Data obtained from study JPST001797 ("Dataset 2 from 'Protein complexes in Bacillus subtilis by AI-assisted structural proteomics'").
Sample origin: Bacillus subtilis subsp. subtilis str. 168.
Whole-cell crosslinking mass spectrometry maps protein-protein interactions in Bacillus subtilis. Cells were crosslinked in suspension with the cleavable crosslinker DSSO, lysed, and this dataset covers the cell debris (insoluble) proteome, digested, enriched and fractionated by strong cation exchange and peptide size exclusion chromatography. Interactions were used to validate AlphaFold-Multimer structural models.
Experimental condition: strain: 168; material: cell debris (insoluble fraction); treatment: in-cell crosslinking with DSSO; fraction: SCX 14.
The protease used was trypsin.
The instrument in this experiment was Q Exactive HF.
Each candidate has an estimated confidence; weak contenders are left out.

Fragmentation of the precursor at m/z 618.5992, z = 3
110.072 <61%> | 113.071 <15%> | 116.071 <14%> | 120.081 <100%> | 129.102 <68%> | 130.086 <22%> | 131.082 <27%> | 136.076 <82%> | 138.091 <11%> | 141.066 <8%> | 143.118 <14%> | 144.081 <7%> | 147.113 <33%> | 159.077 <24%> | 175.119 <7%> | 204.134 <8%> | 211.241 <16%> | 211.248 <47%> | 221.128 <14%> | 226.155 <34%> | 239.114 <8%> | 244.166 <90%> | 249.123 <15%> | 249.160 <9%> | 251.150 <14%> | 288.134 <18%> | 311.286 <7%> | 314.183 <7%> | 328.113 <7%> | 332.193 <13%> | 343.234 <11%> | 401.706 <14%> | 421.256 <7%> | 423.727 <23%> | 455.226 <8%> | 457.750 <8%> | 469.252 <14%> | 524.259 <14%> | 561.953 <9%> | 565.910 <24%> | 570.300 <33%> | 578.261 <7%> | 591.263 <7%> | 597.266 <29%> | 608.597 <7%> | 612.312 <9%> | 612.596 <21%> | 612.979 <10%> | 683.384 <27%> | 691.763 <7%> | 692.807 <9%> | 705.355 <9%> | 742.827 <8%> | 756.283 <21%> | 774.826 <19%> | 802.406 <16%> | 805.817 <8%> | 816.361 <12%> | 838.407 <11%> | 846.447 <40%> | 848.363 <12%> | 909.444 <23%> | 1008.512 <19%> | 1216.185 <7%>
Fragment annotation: imm H 110.07, imm F 120.08, y1-H2O 129.10, y1-NH3 130.09, a2 131.08, imm Y 136.08, b2-H2O 141.07, y1 147.11, b2 159.08, internal TF-CO 221.13, y2-H2O 226.16, y2 244.17, internal TF 249.12, b3-H2O 288.13, y3 343.23, y13+++ 565.91, parent-CH4SO+++ 597.27, parent-H2O+++ 612.60, b11++ 691.76, y12-CH4SO++ 742.83, b12++ 756.28, y12++ 774.83, b13++ 805.82, y13-CH4SO++ 816.36, y13++ 848.36
Assignment: GTFTM[Oxidation]HM[Oxidation]DHYEEVPK
Certainty: fairly high, 90%
Modified residues: oxidation on M5 and oxidation on M7 | Chemical formula: C80H116N20O27S2 | Matched intensity: 59% | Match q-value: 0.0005 | From protein: Elongation factor G (fusA, P80868) | Position in protein: 665-679 | Protein's organism: Bacillus subtilis | Order not fixed by the main ion series: G1-T2, T4-E11
Likely co-fragmented peptide: GLIHNSESAVYLTHQGK (3+), giving y2 204.13, y3 332.19, b4 421.26, y4 469.25, y5 570.30, y6 683.38, b8 838.41, y7 846.45, b9 909.44, b10 1008.51